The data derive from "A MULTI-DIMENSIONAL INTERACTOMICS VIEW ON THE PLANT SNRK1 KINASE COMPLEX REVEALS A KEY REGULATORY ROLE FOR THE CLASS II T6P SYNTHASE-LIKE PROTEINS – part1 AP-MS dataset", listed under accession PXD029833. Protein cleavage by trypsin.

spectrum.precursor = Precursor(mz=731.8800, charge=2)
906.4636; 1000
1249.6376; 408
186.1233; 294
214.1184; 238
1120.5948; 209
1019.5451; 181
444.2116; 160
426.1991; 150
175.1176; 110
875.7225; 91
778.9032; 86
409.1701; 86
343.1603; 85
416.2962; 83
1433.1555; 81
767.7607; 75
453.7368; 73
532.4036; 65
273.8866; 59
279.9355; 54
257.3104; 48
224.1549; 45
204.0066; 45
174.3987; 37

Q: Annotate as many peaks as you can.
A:
ion	m/z
y1	175.1176
a2	186.1233
b2	214.1184
b3	343.1603
y3	416.2962
b4-H2O	426.1991
b4	444.2116
y7²⁺	453.7368
y7	906.4636
y8	1019.5451
y9	1120.5948
y10	1249.6376

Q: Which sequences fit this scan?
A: NVETLPYDDLKR
Conf.: 99%

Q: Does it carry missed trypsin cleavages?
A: Yes; the enzyme missed 1, after K11.